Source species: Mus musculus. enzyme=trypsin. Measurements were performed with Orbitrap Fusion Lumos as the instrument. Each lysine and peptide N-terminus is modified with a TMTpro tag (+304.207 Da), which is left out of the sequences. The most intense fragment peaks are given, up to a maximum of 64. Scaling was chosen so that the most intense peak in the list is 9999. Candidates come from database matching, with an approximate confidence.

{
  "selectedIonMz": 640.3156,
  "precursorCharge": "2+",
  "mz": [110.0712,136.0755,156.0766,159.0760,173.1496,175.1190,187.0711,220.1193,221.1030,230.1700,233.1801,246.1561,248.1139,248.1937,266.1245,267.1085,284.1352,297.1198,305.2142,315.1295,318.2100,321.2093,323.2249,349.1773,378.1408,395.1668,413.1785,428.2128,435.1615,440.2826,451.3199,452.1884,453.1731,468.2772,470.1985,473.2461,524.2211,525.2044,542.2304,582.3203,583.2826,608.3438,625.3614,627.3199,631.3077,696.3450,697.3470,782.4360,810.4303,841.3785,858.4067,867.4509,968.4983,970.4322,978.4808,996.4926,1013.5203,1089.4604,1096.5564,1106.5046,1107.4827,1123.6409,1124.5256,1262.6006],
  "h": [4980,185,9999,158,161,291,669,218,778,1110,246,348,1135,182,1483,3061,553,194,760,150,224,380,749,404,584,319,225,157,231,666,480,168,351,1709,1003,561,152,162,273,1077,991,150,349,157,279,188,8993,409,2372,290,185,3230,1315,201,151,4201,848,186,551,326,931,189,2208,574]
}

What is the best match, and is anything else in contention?
1. YNDLGEQH	confident

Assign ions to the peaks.
immonium H at 110.0712 | immonium Y at 136.0755 | y1 at 156.0766 | int GE-CO at 159.0760 | int GE at 187.0711 | y2-H2O at 266.1245 | y2-NH3 at 267.1085 | y2 at 284.1352 | int GEQ-H2O at 297.1198 | tag ion at 305.2142 | int GEQ at 315.1295 | y3-H2O at 395.1668 | y3 at 413.1785 | int LGEQ at 428.2128 | a1 at 440.2826 | y4-H2O at 452.1884 | y4-NH3 at 453.1731 | b1 at 468.2772 | y4 at 470.1985 | b2 at 582.3203 | y5 at 583.2826 | p-H2O++ at 631.3077 | b3 at 697.3470 | a4 at 782.4360 | b4 at 810.4303 | b5 at 867.4509 | a6 at 968.4983 | b6-H2O at 978.4808 | b6 at 996.4926